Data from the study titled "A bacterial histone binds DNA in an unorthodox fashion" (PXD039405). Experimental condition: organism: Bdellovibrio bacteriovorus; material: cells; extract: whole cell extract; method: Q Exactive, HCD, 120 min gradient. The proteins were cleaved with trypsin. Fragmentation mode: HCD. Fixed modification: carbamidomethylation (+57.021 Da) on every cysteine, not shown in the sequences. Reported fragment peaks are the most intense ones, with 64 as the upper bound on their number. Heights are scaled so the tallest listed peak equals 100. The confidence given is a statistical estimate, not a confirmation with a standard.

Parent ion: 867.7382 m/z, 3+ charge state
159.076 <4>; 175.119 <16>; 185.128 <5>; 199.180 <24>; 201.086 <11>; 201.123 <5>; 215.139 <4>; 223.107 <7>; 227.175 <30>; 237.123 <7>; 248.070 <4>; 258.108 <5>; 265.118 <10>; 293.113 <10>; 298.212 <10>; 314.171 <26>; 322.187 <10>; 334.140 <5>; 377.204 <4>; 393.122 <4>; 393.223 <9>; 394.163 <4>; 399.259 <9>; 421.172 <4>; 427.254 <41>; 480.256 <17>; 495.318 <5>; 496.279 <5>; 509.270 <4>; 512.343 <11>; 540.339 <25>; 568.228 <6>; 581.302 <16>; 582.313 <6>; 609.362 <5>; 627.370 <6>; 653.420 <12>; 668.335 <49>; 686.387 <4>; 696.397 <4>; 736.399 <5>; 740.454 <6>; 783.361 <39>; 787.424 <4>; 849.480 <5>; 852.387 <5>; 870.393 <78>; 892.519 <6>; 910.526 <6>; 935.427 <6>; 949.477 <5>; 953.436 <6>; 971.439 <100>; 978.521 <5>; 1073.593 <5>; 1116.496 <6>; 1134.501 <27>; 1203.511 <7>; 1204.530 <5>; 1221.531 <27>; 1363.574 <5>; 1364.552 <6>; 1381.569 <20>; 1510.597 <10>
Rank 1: LLAEILSSTYECSYTSDSTSAFR
Certainty: 99%
Theoretical neutral mass: 2600.1952 Da; Precursor mass error: -0.9 ppm; Intensity explained: 84%; Bond coverage: 19 of 22; Species: Bdellovibrio bacteriovorus; Observed mass: 2600.193 Da; Residues the ladder does not order: S8-Y10
Annotation: y1 at 175.119, y2 at 322.187, y3 at 393.223, y4 at 480.256, y5 at 581.302, y6 at 668.335, y7 at 783.361, y8 at 870.393, y9 at 971.439, y10 at 1134.501, y11 at 1221.531, y12 at 1381.569, y13 at 1510.597, b2 at 227.175, b3 at 298.212, b4 at 427.254, b5 at 540.339, b6 at 653.420, b7 at 740.454, y8-H2O at 852.387, y9-H2O at 953.436, y10-H2O at 1116.496, b9-H2O at 910.526, b10-H2O at 1073.593, a2 at 199.180, a4 at 399.259, a5 at 512.343, internal-SA at 159.076, internal-LA at 185.128, internal-AE at 201.086, internal-LS at 201.123, internal-TY-CO at 237.123, internal-CS at 248.070, internal-TY at 265.118, internal-YE at 293.113, internal-LAE at 314.171, internal-TYE at 394.163